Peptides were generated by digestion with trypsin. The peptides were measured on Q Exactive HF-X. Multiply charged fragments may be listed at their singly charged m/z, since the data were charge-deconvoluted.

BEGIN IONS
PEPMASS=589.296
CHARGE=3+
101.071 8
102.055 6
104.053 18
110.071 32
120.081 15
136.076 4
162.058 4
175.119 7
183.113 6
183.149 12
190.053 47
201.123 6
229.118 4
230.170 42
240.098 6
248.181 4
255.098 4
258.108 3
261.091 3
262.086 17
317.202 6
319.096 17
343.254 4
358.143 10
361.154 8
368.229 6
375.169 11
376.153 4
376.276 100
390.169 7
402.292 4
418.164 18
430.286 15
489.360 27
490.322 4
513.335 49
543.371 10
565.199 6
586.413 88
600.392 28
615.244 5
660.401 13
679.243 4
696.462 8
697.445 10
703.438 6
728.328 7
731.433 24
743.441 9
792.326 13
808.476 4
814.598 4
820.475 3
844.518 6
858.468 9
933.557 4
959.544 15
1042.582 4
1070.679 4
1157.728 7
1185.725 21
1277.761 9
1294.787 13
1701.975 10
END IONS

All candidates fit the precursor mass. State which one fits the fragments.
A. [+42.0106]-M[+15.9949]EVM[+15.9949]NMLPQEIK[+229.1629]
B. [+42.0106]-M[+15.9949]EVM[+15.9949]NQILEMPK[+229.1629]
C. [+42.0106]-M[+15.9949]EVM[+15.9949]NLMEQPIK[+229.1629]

C, [+42.0106]-M[+15.9949]EVM[+15.9949]NLMEQPIK[+229.1629]. Per candidate, the matched b and y ions number 7 for A, 6 for B and 9 for C.

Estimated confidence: high
Matched peaks: 101.07 = imm Q, 102.06 = imm E, 104.05 = imm M, 162.06 = a1, 190.05 = b1, 201.12 = internal-EV-CO, 229.12 = internal-EV, 230.17 = cleaved tag, 240.10 = internal-EQ-H2O, 255.10 = b2-CH4SO, 258.11 = internal-EQ, 261.09 = internal-ME, 262.09 = internal-M[+15.9949]N, 319.10 = b2, 358.14 = internal-EVM[+15.9949]-H2O, 361.15 = internal-VM[+15.9949]N, 375.17 = internal-M[+15.9949]NL, 376.15 = internal-EVM[+15.9949], 376.28 = y1, 390.17 = a3, 418.16 = b3, 489.36 = y2, 565.20 = b4, 586.41 = y3, 615.24 = b5-CH4SO, 679.24 = b5, 696.46 = y4-H2O, 697.45 = y4-NH3, 728.33 = b6-CH4SO, 792.33 = b6